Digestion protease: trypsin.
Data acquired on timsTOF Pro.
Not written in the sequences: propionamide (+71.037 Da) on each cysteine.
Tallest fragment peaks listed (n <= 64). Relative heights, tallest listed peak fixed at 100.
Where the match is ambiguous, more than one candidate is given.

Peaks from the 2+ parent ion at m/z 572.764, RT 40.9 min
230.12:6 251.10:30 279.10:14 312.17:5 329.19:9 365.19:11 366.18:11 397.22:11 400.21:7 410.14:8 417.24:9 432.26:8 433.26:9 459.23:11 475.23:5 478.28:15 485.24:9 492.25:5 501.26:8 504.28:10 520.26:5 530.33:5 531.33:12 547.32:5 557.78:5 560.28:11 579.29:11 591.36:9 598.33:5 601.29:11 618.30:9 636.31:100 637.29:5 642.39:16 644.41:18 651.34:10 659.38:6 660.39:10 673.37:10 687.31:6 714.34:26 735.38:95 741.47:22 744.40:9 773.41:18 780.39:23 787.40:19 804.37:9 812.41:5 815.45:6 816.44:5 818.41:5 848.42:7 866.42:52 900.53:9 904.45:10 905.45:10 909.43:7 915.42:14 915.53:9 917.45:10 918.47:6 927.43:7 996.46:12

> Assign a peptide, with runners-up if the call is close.
DYMVGSYGPR (very high, 99%)

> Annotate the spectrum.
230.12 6 n/a
251.10 30 a2
279.10 14 b2
312.17 5 y3-NH3
329.19 9 y3
365.19 11 n/a
366.18 11 n/a
397.22 11 n/a
400.21 7 n/a
410.14 8 b3
417.24 9 n/a
432.26 8 n/a
433.26 9 n/a
459.23 11 n/a
475.23 5 y4-NH3
478.28 15 n/a
485.24 9 n/a
492.25 5 y4
501.26 8 n/a
504.28 10 n/a
520.26 5 n/a
530.33 5 n/a
531.33 12 n/a
547.32 5 n/a
557.78 5 n/a
560.28 11 n/a
579.29 11 y5
591.36 9 n/a
598.33 5 n/a
601.29 11 n/a
618.30 9 y6-H2O
636.31 100 y6
637.29 5 n/a
642.39 16 n/a
644.41 18 n/a
651.34 10 n/a
659.38 6 n/a
660.39 10 n/a
673.37 10 n/a
687.31 6 n/a
714.34 26 n/a
735.38 95 y7
741.47 22 n/a
744.40 9 n/a
773.41 18 n/a
780.39 23 n/a
787.40 19 n/a
804.37 9 n/a
812.41 5 n/a
815.45 6 n/a
816.44 5 n/a
818.41 5 n/a
848.42 7 y8-H2O
866.42 52 y8
900.53 9 n/a
904.45 10 n/a
905.45 10 n/a
909.43 7 n/a
915.42 14 n/a
915.53 9 n/a
917.45 10 n/a
918.47 6 n/a
927.43 7 n/a
996.46 12 n/a

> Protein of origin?
Rho GDP-dissociation inhibitor 1 (ARHGDIA, P52565), residues 143 to 152.

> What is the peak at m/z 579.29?
The signal at m/z 579.29 is annotated y5: the last 5 residues (SYGPR), charge 1+.

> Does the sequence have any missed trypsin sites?
Missed cleavages: none.